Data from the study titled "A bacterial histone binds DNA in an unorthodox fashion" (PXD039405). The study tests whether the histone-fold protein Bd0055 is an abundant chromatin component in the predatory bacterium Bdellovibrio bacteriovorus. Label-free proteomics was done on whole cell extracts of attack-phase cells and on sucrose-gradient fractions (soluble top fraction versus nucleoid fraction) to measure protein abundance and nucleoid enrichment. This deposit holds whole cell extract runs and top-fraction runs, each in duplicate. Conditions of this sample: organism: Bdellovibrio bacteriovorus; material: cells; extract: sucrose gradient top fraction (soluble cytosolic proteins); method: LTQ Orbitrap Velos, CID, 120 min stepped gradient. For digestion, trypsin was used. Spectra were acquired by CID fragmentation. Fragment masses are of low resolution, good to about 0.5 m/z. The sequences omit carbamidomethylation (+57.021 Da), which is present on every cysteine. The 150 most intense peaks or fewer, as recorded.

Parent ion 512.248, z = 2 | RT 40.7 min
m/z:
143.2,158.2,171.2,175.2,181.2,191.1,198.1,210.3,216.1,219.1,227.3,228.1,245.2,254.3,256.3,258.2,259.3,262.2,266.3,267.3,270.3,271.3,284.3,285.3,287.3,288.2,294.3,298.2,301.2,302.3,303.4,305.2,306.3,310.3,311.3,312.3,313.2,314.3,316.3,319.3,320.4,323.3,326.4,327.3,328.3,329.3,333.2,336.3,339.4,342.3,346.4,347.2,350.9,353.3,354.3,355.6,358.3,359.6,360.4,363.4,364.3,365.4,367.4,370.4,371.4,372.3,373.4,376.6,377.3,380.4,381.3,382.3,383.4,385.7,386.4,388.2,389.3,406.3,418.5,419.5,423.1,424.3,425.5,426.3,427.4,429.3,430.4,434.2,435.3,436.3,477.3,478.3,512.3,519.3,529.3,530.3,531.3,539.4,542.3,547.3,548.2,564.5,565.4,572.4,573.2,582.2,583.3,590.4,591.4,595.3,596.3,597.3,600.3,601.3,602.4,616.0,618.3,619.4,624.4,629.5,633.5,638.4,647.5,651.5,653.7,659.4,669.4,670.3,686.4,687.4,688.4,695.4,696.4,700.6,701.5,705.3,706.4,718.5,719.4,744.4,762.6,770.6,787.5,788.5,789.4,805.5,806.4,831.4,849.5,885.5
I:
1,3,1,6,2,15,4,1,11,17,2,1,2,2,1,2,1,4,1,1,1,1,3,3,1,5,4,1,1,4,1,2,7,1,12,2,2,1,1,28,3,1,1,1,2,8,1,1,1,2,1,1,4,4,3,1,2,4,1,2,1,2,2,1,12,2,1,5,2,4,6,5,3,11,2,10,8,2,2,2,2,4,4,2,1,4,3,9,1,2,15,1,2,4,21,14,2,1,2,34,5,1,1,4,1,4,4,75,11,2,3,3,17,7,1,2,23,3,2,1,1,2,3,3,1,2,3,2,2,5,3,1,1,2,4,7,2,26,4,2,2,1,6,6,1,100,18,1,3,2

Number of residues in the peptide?
Residue count: 10.

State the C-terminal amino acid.
R, arginine.

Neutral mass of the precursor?
In daltons, 1022.481, from (m/z − 1.00728) × 2.

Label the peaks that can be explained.
y(1)-NH3 158.2, y(1) 175.2, a(2) 191.1, b(2) 219.1, y(2) 262.2, b(3)-H2O 288.2, b(3) 306.3, y(3) 319.3, y(4)-H2O 388.2, b(4) 434.2, b(4) isotope 435.3, y(5) 477.3, y(5) isotope 478.3, b(5)-H2O 529.3, b(5) 547.3, b(5) isotope 548.2, y(6)-H2O 572.4, y(6)-H2O isotope 573.2, y(6) 590.4, y(6) isotope 591.4, b(6)-H2O 600.3, b(6) 618.3, b(6) isotope 619.4, b(7)-H2O 687.4, b(7) 705.3, b(7) isotope 706.4, y(7) 718.5, y(7) isotope 719.4, b(8)-H2O 744.4, y(8)-H2O 787.5, y(8)-NH3 788.5, y(8)-NH3 isotope 789.4, y(8) 805.5, y(8) isotope 806.4, b(9) 849.5

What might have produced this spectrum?
SMSQLASGSR (99%)